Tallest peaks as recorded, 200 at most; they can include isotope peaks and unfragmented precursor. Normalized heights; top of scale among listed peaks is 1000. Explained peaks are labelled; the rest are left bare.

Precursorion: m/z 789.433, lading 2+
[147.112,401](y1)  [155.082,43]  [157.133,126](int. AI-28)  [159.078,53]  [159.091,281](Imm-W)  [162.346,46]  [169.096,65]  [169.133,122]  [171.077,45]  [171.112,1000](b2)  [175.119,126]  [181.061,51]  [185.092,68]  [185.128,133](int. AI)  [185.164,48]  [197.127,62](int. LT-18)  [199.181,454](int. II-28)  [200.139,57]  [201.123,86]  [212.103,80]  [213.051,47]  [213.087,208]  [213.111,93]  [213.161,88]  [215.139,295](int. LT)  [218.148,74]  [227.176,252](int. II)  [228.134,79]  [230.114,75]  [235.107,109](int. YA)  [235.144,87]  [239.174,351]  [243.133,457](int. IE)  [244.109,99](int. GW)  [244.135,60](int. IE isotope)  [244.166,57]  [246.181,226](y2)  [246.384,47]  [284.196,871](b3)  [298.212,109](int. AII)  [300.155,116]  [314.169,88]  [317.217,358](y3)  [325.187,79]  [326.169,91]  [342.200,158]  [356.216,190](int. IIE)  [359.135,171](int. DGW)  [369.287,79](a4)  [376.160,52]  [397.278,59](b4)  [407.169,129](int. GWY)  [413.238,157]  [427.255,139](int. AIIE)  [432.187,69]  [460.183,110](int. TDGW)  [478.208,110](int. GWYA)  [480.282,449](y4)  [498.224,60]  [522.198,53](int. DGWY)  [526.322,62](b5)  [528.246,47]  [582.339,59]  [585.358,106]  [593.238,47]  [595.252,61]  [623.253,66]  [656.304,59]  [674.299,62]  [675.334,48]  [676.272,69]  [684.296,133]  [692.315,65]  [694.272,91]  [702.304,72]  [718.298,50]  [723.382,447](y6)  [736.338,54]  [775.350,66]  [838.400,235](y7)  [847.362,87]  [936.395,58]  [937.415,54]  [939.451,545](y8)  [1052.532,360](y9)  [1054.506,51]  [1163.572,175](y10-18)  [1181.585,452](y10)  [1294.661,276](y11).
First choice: VAIIELTDGWYAVK (prob. 99%)
PTMs: none
Calculated mass: 1576.8501 Da
Intensity explained: 68%
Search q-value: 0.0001
From protein: Breast cancer type 2 susceptibility protein (BRCA2, P51587)
Residues: 2716-2729
Protein's organism: Homo sapiens
Measured neutral mass: 1576.851 Da
Order not shown by the fragments: V1-A2, G9-W10

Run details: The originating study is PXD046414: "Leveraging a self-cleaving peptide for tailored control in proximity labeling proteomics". The biological source of the sample is Homo sapiens. Sample details: material: cells; extract: streptavidin pull-down of biotinylated proteins. The protease used was trypsin. Source instrument: Q Exactive HF. Fragments with a clear isotope pattern were recalculated as singly charged ions.